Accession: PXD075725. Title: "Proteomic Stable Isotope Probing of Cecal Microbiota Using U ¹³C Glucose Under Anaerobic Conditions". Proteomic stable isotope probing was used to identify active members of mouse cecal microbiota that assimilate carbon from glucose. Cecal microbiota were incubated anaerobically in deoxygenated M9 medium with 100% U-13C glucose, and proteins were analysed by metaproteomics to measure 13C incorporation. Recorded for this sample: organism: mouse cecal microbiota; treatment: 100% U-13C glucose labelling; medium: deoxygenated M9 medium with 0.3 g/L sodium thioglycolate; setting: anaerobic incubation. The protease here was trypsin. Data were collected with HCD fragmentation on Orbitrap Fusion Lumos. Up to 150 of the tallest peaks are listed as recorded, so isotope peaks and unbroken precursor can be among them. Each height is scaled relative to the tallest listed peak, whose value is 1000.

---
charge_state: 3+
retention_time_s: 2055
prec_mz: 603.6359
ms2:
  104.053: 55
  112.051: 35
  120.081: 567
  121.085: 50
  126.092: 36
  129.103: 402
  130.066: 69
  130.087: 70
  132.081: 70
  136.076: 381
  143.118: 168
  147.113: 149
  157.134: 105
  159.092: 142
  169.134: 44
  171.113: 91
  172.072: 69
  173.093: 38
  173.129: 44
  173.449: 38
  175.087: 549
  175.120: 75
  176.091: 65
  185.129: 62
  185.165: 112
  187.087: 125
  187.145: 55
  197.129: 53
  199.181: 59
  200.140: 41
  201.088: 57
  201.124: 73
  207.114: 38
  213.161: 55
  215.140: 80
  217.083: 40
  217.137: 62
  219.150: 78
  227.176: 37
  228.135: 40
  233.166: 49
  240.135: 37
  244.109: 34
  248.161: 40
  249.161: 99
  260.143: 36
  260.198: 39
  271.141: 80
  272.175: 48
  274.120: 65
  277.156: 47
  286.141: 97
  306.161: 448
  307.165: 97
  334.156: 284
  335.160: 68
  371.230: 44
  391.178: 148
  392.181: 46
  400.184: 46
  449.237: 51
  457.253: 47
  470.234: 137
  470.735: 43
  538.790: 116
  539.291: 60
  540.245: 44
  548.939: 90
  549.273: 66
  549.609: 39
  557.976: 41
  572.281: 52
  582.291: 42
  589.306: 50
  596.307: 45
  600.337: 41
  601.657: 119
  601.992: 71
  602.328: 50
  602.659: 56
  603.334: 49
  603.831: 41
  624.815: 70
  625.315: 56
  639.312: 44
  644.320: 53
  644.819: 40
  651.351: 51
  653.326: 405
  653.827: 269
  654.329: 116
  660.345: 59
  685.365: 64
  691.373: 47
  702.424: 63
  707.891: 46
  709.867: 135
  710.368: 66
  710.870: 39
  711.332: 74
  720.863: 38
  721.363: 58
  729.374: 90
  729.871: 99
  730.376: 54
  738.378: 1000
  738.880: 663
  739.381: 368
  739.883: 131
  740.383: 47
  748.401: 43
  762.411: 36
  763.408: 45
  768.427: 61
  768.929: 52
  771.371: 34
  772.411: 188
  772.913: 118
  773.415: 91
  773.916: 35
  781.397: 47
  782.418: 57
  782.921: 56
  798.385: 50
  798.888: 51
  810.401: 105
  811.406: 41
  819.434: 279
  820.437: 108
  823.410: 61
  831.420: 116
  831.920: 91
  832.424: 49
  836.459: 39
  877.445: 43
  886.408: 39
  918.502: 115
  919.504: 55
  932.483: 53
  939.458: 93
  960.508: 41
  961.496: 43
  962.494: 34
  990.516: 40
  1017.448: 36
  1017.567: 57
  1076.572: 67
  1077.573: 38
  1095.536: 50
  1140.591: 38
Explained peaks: 147.113: y1; 248.161: y2; 449.237: y4; 691.373: y6; 762.411: y7; 819.434: y8; 918.502: y9; 1076.572: y11; 538.790: y11²⁺; 596.307: y12²⁺; 624.815: y13²⁺; 653.326: y14²⁺; 709.867: y15²⁺; 738.378: y16²⁺; 831.420: y17²⁺; 334.156: b2; 391.178: b3; 129.103: y1-H2O; 130.087: y1-NH3; 644.320: y14-H2O²⁺; 729.374: y16-H2O²⁺; 729.871: y16-NH3²⁺; 306.161: a2; 143.118: internal GL-CO; 171.113: internal GL; 173.129: internal TV-CO; 201.124: internal TV; 228.135: internal GLG; 244.109: internal WG; 120.081: F immonium; 121.085: F immonium M+1; 307.165: a2 M+1; 335.160: b2 M+1; 392.181: b3 M+1; 539.291: y11²⁺ M+1; 625.315: y13²⁺ M+1; 644.819: y14-H2O²⁺ M+1; 653.827: y14²⁺ M+1; 654.329: y14²⁺ M+2; 710.368: y15²⁺ M+1; 710.870: y15²⁺ M+2; 730.376: y16-NH3²⁺ M+1; 738.880: y16²⁺ M+1; 739.381: y16²⁺ M+2; 739.883: y16²⁺ M+3; 820.437: y8 M+1; 831.920: y17²⁺ M+1; 832.424: y17²⁺ M+2; 919.504: y9 M+1; 1077.573: y11 M+1
Leading candidate: FWGLGGDGTVGANKNSTK 0.99
Modified residues: none
Chemical formula: C79H121N23O26
Precursor error: +0.3 ppm
Intensity explained: 53%
Backbone bonds with an ion: 14 of 17
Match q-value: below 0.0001
Precursor neutral mass: 1807.886 Da
Stretches of unproven order: G8-T9, N13-K14, N15-S16